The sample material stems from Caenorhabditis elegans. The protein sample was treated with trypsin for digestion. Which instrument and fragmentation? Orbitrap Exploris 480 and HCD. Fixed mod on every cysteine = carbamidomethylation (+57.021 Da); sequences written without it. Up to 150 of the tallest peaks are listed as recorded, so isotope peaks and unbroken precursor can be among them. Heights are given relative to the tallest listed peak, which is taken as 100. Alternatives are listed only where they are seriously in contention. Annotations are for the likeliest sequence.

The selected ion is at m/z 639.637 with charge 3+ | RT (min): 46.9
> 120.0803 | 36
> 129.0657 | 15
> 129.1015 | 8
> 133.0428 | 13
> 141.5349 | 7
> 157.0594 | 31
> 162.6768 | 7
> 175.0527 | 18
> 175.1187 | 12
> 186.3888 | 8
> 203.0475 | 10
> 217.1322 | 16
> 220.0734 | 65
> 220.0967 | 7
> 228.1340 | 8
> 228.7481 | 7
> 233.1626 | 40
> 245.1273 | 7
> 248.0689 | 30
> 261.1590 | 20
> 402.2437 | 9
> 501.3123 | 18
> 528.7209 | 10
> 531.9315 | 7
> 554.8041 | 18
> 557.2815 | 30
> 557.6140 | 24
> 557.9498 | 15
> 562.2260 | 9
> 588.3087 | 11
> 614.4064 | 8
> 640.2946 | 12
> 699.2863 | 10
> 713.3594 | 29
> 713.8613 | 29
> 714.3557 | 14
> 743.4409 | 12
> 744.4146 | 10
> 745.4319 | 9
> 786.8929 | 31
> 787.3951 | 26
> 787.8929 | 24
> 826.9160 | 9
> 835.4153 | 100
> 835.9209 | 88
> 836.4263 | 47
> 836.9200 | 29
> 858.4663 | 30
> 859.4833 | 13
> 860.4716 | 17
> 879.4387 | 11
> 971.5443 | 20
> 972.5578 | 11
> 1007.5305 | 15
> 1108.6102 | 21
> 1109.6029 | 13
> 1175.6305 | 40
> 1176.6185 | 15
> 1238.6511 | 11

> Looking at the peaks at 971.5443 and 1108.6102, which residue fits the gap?
Observed 137.0659, residue mass 137.0589, matched to histidine (H).

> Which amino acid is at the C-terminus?
R, arginine.

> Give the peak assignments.
175.1187 [y(1)], 402.2437 [y(3)], 501.3123 [y(4)], 743.4409 [y(6)], 858.4663 [y(7)], 971.5443 [y(8)], 1108.6102 [y(9)], 554.8041 [y(9)^2+], 713.3594 [y(12)^2+], 786.8929 [y(13)^2+], 835.4153 [y(14)^2+], 557.2815 [y(14)^3+], 248.0689 [b(2)], 826.9160 [y(14)-NH3^2+], 133.0428 [a(1)], 220.0734 [a(2)], 217.1322 [int(PF-CO)], 228.1340 [int(VQ)], 245.1273 [int(PF)], 699.2863 [int(PFGMEH)], 120.0803 [imm(F)], 557.6140 [y(14)^3+ isotope], 557.9498 [y(14)^3+ 2nd isotope], 713.8613 [y(12)^2+ isotope], 787.3951 [y(13)^2+ isotope], 787.8929 [y(13)^2+ 2nd isotope], 835.9209 [y(14)^2+ isotope], 836.4263 [y(14)^2+ 2nd isotope]

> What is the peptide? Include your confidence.
#1 CSPFGMEHLDEIVVQR: confident